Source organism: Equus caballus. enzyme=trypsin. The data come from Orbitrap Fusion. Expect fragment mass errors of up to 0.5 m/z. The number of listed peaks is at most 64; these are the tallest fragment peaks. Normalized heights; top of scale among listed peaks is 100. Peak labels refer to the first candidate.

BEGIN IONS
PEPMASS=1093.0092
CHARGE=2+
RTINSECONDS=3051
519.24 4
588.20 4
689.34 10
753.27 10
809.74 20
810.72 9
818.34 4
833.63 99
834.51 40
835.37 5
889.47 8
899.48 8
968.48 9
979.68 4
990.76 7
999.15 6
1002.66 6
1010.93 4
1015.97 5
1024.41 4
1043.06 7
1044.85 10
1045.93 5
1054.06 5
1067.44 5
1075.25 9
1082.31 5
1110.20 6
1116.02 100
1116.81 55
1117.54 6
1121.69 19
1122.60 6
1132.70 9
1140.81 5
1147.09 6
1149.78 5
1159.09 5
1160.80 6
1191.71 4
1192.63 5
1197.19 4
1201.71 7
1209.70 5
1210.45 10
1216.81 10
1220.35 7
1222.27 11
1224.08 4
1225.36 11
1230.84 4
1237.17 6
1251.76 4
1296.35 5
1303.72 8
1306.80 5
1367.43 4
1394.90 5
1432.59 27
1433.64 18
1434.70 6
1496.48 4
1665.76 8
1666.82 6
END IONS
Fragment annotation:
519.24,y4
689.34,y6 +GI
818.34,y7 +E
889.47,y8 +A
1002.66,y9 +I
1432.59,y13
753.27,b6
1367.43,b12
1496.48,b13 +E
588.20,b5-H2O
1433.64,y13 isotope
Leading candidate: EFEEAFPADFIAEGIDQTR
Probability correct: 90%
Other candidates: -
Mass error: +1.2 ppm; Intensity explained: 14%; Backbone bonds with an ion: 6 of 18; Protein match: Isoleucine--tRNA ligase, cytoplasmic (IARS1, A0A5F5PJ23); Taxon: Equus caballus; Observed mass: 2184.004 Da; Residues the ladder does not order: E1-F6, P7-F10, G14-I15, D16-R19